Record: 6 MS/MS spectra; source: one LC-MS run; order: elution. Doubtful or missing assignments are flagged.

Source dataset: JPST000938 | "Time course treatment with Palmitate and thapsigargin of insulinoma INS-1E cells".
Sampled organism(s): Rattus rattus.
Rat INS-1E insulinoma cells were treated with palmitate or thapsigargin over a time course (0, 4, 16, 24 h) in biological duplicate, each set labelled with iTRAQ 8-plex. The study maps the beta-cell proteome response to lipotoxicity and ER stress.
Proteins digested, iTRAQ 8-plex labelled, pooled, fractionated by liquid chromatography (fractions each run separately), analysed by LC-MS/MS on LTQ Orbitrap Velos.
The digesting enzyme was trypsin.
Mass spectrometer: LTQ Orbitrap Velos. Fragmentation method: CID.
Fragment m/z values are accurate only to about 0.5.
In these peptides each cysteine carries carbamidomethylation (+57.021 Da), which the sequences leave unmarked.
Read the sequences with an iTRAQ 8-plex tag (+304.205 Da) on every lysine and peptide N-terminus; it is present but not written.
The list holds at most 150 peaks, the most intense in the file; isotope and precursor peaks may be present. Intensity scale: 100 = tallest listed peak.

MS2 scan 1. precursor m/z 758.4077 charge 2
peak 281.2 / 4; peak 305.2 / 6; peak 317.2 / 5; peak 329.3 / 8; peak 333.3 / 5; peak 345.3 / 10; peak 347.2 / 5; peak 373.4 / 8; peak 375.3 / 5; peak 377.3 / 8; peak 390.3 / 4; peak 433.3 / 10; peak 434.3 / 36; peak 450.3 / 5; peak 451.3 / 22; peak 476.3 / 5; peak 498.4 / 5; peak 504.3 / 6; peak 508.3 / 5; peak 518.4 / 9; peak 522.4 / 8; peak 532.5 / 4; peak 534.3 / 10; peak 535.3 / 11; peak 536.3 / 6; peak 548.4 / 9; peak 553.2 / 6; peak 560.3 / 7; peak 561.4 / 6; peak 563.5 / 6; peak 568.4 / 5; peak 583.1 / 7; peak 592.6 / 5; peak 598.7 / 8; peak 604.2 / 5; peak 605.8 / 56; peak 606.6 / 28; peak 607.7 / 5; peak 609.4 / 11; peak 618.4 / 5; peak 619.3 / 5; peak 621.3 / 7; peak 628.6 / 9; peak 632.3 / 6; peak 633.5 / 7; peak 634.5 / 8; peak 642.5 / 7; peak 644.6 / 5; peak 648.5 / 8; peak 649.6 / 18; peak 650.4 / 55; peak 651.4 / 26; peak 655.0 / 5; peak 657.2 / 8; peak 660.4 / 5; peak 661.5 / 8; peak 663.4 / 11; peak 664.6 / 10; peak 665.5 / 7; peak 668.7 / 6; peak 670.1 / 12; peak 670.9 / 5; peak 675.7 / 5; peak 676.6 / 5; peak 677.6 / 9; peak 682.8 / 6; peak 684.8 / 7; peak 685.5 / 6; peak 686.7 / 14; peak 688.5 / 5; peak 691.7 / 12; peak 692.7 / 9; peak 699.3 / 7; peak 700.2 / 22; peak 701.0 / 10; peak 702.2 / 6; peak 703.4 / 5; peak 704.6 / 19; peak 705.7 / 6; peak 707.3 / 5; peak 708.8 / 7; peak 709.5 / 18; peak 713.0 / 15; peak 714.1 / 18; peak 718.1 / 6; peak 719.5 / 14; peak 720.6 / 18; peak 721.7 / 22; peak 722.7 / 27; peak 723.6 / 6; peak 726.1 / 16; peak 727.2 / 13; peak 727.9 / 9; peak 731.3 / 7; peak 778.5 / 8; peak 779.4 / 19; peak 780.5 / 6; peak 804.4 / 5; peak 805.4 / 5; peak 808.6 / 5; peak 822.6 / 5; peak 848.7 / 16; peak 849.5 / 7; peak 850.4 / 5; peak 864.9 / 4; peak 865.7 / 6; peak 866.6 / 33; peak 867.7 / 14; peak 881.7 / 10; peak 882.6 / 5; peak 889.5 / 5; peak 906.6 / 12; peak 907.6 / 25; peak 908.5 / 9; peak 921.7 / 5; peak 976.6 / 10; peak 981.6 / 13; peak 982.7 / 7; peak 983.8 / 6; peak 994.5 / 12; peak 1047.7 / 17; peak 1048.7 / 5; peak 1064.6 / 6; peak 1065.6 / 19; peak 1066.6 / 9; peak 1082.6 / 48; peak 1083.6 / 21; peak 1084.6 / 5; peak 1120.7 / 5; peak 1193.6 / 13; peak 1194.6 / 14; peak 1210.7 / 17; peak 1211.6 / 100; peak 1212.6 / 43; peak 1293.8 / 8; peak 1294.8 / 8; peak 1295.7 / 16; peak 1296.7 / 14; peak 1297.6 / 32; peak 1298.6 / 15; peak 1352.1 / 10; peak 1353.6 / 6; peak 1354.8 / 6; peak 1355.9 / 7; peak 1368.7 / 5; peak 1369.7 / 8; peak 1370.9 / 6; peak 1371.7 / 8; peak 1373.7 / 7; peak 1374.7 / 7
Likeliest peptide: ETDEQSAK, 0.99
Mods: only the fixed ones
Formula: C49[13C]14H106N16[15N]2O24
Share of listed intensity explained: 25%
Bonds covered: 7 of 7
Order not fixed by the main ion series: none
Peak identities:
ion	m/z
b1	434.3
y1	451.3
y2	522.4
b2	535.3
y3	609.4
b3-H2O	632.3
b3	650.4
b3 iso1	651.4
b4	779.4
b4 iso1	780.5
y5	866.6
y5 iso1	867.7
b5-H2O	889.5
b5	907.6
b5 iso1	908.5
b6-H2O	976.6
y6	981.6
y6 iso1	982.7
b6	994.5
y7-H2O	1064.6
b7	1065.6
b7 iso1	1066.6
y7	1082.6
y7 iso1	1083.6

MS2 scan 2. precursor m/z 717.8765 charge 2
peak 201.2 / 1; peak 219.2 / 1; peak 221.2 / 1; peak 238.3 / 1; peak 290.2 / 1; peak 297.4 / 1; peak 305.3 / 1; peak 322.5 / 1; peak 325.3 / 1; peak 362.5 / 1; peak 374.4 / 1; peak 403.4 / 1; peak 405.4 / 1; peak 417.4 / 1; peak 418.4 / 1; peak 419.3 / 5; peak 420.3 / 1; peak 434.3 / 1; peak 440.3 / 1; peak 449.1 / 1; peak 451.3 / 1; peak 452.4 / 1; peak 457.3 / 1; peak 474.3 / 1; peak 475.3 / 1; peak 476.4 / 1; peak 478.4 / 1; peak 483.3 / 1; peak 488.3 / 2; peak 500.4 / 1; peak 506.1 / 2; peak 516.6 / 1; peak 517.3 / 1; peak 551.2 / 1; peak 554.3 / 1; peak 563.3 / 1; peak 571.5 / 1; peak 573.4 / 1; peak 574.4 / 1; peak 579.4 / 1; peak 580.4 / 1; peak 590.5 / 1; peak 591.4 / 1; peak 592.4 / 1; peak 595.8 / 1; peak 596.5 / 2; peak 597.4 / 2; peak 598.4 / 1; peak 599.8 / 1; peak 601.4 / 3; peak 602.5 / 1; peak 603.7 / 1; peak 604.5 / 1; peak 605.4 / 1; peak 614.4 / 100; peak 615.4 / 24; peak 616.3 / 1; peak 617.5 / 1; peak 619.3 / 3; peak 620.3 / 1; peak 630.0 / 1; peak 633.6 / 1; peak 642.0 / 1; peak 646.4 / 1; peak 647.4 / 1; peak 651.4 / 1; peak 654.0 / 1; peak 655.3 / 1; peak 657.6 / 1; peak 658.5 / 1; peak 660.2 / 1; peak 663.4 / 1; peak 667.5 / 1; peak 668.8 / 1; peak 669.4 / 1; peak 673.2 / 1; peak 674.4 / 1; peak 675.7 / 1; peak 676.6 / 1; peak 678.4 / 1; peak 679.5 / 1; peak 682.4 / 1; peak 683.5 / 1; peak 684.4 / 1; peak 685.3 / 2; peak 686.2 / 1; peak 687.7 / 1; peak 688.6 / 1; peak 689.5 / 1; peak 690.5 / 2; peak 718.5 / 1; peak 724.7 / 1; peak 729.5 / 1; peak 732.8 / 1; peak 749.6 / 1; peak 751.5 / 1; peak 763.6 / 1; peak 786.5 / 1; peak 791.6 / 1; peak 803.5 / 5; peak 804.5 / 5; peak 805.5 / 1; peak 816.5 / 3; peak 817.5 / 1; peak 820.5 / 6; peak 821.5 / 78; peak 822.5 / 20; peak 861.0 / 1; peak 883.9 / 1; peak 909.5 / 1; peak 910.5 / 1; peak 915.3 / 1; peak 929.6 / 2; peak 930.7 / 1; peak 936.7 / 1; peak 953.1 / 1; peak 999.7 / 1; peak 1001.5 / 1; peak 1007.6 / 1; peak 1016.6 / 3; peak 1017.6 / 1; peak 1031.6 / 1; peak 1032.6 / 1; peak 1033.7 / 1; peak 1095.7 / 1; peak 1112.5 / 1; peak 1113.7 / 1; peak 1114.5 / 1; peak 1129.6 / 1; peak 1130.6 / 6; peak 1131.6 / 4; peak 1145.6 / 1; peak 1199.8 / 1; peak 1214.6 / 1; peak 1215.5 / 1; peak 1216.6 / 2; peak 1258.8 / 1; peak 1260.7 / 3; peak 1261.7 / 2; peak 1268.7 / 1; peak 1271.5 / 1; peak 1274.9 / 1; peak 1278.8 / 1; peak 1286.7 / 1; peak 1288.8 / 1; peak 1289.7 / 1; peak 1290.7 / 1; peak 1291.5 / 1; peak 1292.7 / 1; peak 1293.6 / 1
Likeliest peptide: NSLSDPNIDR, 0.99
Mods: only the fixed ones
Formula: C52[13C]7H99N18[15N]O22
Share of listed intensity explained: 75%
Bonds covered: 4 of 9
Order not fixed by the main ion series: S2-L3, S4-D5, P6-D9
Peak identities:
ion	m/z
b1	419.3
b1 iso1	420.3
y5-NH3	597.4
y5-NH3 iso1	598.4
b3-H2O	601.4
b3-H2O iso1	602.5
y5	614.4
y5 iso1	615.4
b3	619.3
b3 iso1	620.3
b5-H2O	803.5
b5-NH3	804.5
b5-NH3 iso1	805.5
y7	816.5
y7 iso1	817.5
b5	821.5
b5 iso1	822.5
y9	1016.6
y9 iso1	1017.6
b9	1260.7
b9 iso1	1261.7

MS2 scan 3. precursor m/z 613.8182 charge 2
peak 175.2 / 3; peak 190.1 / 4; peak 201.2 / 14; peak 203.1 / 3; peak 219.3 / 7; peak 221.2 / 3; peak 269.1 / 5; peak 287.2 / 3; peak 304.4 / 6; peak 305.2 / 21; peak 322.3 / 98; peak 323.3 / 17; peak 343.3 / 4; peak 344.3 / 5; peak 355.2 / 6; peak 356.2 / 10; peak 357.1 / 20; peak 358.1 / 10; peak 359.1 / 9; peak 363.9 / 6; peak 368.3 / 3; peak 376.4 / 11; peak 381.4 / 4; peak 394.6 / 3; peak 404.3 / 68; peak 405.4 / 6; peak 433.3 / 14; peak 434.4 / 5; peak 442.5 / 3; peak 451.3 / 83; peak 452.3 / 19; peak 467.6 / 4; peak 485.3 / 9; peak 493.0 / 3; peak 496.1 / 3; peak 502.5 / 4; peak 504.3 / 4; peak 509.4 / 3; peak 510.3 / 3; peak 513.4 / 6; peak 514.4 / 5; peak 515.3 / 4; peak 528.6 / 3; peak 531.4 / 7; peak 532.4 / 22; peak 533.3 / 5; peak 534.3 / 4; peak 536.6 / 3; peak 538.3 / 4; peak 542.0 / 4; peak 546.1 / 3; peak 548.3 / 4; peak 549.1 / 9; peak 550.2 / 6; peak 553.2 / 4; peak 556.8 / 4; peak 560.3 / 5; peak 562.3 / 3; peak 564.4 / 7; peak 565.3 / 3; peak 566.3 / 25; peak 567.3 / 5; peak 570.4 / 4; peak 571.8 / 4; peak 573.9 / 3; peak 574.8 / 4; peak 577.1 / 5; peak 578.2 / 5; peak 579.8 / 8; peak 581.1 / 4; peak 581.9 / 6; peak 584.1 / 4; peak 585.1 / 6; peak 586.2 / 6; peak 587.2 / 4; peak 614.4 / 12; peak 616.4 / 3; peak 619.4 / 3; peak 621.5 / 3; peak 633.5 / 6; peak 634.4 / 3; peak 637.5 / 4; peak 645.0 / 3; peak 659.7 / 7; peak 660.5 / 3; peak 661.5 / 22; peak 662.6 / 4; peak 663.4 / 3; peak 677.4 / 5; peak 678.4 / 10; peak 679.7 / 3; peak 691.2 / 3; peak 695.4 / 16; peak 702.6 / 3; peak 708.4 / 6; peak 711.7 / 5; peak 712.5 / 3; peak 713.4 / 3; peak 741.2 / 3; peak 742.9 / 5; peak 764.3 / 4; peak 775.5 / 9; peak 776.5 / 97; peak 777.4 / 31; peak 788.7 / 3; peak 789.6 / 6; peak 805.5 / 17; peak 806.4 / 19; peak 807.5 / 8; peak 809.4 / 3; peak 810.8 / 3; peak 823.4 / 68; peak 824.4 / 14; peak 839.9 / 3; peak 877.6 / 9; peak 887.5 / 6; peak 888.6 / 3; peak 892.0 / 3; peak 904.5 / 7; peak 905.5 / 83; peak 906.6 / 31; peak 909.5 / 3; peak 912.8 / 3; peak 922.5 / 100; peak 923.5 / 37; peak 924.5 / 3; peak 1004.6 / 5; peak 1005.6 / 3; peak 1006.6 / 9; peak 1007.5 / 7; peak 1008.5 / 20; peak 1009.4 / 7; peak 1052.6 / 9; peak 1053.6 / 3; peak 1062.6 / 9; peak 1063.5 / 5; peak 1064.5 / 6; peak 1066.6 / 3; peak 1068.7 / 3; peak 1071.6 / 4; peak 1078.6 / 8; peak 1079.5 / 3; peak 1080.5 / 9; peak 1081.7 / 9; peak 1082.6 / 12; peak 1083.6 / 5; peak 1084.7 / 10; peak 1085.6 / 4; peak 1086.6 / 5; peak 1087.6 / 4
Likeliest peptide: VQEDEFR, 0.99
Mods: only the fixed ones
Formula: C46[13C]7H83N14[15N]O18
Share of listed intensity explained: 51%
Bonds covered: 6 of 6
Order not fixed by the main ion series: none
Peak identities:
ion	m/z
y1	175.2
y2-NH3	305.2
y2	322.3
a1	376.4
b1	404.3
b1 iso1	405.4
y3-H2O	433.3
y3-H2O iso1	434.4
y3	451.3
y3 iso1	452.3
b2	532.4
b2 iso1	533.3
y4-H2O	548.3
y4	566.3
y4 iso1	567.3
a3	633.5
b3	661.5
b3 iso1	662.6
y5	695.4
b4	776.5
b4 iso1	777.4
y6-NH3	806.4
y6-NH3 iso1	807.5
y6	823.4
y6 iso1	824.4
b5-H2O	887.5
b5-H2O iso1	888.6
b5	905.5
b5 iso1	906.6
b6	1052.6
b6 iso1	1053.6

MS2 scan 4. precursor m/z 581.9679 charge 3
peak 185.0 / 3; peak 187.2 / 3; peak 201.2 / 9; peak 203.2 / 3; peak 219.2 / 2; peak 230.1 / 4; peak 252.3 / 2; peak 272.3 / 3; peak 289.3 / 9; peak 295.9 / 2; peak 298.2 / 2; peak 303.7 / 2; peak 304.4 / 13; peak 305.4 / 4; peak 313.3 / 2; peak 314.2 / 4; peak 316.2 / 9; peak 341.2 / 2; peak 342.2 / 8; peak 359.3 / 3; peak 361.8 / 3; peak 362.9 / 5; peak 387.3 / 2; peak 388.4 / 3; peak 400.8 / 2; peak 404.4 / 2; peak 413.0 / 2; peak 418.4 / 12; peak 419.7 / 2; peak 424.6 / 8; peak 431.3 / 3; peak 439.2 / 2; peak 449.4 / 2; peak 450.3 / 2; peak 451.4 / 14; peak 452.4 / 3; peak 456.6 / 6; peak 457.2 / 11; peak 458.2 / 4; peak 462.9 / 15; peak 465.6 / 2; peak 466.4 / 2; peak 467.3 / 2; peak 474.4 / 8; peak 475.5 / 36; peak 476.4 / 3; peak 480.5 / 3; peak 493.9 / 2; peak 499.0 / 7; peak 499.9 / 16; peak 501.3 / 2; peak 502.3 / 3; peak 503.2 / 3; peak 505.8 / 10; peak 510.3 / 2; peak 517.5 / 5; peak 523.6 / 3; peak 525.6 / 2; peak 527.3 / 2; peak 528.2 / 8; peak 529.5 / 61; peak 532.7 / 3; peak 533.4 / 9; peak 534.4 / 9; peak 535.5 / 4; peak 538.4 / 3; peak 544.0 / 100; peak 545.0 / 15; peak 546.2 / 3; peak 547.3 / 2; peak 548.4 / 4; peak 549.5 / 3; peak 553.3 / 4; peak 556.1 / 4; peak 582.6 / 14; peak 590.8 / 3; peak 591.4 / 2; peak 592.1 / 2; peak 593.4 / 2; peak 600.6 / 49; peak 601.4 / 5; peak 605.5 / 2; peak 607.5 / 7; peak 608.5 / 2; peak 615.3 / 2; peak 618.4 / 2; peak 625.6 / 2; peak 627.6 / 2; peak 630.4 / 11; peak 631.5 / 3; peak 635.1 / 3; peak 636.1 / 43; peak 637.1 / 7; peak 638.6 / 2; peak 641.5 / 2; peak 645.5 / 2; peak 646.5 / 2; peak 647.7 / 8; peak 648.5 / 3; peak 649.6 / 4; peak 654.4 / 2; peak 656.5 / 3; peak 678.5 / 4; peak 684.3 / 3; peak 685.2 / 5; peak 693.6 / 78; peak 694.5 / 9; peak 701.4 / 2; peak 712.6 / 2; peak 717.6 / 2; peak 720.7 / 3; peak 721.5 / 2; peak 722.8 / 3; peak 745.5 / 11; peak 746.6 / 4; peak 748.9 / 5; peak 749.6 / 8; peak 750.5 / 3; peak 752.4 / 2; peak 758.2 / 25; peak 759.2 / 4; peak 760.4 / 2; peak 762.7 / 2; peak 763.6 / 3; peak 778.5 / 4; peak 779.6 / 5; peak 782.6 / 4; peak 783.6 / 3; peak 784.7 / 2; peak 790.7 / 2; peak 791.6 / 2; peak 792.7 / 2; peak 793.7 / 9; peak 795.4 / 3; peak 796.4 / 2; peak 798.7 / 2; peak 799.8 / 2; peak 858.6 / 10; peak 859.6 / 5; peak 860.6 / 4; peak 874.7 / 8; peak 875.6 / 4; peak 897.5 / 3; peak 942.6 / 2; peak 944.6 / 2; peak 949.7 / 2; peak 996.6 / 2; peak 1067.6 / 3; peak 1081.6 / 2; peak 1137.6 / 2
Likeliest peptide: unassigned

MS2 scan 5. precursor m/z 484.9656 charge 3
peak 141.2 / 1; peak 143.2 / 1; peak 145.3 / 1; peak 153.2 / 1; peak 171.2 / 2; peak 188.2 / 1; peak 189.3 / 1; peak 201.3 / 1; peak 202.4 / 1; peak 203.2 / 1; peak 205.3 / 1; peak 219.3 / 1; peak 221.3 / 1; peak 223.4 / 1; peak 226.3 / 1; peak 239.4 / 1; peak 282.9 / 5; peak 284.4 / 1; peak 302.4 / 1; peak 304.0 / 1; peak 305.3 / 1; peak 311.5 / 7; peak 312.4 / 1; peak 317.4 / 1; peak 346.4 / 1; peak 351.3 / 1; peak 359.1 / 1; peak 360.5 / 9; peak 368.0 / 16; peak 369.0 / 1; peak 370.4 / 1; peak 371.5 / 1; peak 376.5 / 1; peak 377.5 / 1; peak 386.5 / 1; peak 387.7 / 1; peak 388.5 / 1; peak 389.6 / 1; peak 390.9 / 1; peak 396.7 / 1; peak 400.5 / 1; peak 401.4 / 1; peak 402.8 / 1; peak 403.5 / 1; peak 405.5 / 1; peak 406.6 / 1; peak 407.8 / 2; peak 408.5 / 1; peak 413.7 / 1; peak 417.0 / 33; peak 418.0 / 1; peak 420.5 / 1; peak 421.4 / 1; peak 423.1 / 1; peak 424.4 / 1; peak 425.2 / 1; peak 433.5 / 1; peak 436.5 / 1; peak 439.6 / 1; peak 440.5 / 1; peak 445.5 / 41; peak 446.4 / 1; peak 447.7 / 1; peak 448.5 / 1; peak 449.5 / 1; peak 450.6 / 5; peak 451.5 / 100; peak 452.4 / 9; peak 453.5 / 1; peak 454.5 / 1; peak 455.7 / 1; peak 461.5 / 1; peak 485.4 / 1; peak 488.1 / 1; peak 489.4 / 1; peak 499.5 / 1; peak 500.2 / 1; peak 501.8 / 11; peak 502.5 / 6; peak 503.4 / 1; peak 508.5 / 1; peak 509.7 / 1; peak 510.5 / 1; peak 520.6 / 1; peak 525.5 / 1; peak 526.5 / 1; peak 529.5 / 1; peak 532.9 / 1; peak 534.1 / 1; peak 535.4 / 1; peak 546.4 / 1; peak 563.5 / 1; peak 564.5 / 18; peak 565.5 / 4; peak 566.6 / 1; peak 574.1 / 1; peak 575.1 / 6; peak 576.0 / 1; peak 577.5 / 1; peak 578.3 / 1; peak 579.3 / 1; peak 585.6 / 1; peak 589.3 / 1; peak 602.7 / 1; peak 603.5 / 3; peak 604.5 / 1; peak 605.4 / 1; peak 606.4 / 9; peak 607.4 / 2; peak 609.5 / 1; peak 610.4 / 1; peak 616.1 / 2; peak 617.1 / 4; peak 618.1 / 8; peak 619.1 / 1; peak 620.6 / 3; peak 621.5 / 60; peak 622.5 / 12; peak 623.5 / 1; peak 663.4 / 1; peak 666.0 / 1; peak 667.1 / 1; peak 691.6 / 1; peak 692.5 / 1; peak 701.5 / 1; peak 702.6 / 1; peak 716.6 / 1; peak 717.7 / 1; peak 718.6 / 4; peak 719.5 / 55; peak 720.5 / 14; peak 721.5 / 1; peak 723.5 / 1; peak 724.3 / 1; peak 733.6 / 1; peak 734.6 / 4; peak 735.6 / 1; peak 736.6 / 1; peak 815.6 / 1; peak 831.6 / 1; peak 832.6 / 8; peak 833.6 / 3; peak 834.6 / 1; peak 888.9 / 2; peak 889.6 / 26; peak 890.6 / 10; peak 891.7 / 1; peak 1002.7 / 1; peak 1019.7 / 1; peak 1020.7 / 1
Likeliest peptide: DDALIGLK, 0.99
Mods: only the fixed ones
Formula: C51[13C]14H113N15[15N]2O19
Share of listed intensity explained: 83%
Bonds covered: 5 of 7
Order not fixed by the main ion series: D1-A3
Peak identities:
ion	m/z
y2^2+	282.9
y3^2+	311.5
b4^2+	360.5
y4^2+	368.0
b5-H2O^2+	407.8
b5^2+	417.0
b6^2+	445.5
y1	451.5
y1 iso1	452.4
b7^2+	501.8
y2	564.5
y2 iso1	565.5
y3-H2O	603.5
b3	606.4
b3 iso1	607.4
y3	621.5
y3 iso1	622.5
b4	719.5
b4 iso1	720.5
y4	734.6
y4 iso1	735.6
b5	832.6
b5 iso1	833.6
b6	889.6
b6 iso1	890.6

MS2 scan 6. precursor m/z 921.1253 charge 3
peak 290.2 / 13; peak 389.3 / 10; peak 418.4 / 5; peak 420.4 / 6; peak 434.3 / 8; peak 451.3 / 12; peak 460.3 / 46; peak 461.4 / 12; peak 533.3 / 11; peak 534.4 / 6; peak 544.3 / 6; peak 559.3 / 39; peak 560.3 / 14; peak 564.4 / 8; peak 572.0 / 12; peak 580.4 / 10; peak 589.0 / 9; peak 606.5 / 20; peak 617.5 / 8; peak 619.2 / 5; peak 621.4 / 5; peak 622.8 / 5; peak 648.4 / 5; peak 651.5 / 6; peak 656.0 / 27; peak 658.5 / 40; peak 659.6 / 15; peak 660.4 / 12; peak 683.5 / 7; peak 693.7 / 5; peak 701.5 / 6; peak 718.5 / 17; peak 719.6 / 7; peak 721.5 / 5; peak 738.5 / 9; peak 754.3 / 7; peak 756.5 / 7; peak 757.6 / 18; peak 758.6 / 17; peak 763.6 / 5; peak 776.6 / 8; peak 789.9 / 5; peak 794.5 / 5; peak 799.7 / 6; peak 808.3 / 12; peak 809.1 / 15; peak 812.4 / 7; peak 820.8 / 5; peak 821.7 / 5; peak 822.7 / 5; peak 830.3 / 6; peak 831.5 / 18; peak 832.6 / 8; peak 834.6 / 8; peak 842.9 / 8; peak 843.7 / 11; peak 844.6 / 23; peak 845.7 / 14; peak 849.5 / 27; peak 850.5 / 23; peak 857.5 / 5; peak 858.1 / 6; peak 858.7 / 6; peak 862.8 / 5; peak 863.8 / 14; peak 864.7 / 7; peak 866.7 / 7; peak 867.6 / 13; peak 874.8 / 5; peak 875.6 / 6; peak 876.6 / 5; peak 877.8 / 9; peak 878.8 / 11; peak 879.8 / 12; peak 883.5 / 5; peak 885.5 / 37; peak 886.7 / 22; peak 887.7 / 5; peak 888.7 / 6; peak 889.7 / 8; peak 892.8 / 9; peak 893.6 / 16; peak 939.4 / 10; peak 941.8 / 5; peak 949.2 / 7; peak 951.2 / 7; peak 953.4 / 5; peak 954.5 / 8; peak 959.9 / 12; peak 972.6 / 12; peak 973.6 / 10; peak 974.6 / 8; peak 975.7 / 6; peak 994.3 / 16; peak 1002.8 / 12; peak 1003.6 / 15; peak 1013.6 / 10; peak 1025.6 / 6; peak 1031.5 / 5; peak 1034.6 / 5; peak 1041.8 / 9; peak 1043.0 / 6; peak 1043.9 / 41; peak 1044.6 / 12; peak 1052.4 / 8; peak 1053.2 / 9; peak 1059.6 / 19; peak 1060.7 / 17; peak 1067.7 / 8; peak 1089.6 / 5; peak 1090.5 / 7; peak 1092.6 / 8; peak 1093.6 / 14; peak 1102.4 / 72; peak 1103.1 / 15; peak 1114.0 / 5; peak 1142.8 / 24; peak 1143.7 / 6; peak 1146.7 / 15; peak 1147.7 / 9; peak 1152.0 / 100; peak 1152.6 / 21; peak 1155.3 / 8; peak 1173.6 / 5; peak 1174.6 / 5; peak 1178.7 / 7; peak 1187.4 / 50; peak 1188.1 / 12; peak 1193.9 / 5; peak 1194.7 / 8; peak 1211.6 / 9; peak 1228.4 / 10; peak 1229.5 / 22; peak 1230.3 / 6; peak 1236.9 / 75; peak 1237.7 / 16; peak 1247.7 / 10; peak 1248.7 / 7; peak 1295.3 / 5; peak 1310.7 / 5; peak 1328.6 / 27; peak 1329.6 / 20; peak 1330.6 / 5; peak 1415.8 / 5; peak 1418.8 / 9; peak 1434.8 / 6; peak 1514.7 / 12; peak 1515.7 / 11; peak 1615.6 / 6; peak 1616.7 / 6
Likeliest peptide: QM(+15.99)ASFQESVGETSSQSVVVAVDR, 0.99
Mods: oxidation on M2
Formula: C108[13C]7H189N32[15N]O43S
Share of listed intensity explained: 49%
Bonds covered: 18 of 22
Order not fixed by the main ion series: Q1-M2, E7-S8, G10-E11, D22-R23
Peak identities:
ion	m/z
y2	290.2
y3	389.3
y4	460.3
y4 iso1	461.4
y5	559.3
y5 iso1	560.3
b2	580.4
b3	651.5
y6	658.5
y6 iso1	659.6
b4	738.5
y7	757.6
b12^2+	808.3
y8	844.6
y8 iso1	845.7
b5	885.5
b5 iso1	886.7
y18^2+	939.4
b15^2+	959.9
y9	972.6
b6	1013.6
b17-H2O^2+	1043.9
y10	1059.6
b18^2+	1102.4
b7 or b19-H2O^2+	1142.8
y11	1146.7
y11 iso1	1147.7
b19^2+	1152.0
b20^2+	1187.4
b8-H2O	1211.6
b8	1229.5
b8 iso1	1230.3
b21^2+	1236.9
y12	1247.7
y12 iso1	1248.7
b9-H2O	1310.7
b9	1328.6
b9 iso1	1329.6
b11	1514.7
b11 iso1	1515.7